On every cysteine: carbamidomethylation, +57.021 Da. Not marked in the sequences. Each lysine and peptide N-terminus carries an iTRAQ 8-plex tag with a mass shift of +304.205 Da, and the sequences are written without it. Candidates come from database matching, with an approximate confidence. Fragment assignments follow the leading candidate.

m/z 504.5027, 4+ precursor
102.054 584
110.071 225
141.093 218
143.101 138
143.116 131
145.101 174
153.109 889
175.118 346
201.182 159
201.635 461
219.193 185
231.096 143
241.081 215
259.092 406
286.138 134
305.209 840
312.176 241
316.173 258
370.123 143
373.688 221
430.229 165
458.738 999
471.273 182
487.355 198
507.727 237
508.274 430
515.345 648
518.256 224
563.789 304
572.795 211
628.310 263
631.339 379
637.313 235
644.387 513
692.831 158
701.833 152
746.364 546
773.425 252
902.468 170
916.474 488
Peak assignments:
| m/z | ion |
|---|---|
| 102.05 | E immonium |
| 110.07 | H immonium |
| 175.12 | y1 |
| 231.10 | internal-EE-CO |
| 241.08 | internal-EE-H2O |
| 259.09 | internal-EE |
| 286.14 | internal-EVG |
| 305.21 | whole tag |
| 312.18 | y2 |
| 316.17 | y5-H3PO4++ |
| 373.69 | y6-H3PO4++ |
| 430.23 | y7-H3PO4++ |
| 458.74 | y8-H3PO4++ |
| 487.36 | a2 |
| 507.73 | y8++ |
| 508.27 | y9-H3PO4++ |
| 515.35 | b2 |
| 518.26 | y4-H3PO4 |
| 572.80 | y10-H3PO4++ |
| 631.34 | y5-H3PO4 |
| 637.31 | y11-H3PO4++ |
| 644.39 | b3 |
| 701.83 | y12-H3PO4++ |
| 746.36 | y6-H3PO4 |
| 773.43 | b4 |
| 902.47 | b5 |
| 916.47 | y8-H3PO4 |
Match: PLEEEVGLDIS[Phospho]HHR (very strong)
Modified residues: phosphorylation on S11
Monoisotopic mass: 2013.9828 Da
Error: -0.5 ppm
Share of listed intensity explained: 74%
Species: Phaeodactylum tricornutum

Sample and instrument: The sample under study is from Phaeodactylum tricornutum. The sample: material: cells. The digest was prepared with trypsin. Spectra were acquired on LTQ Orbitrap Velos.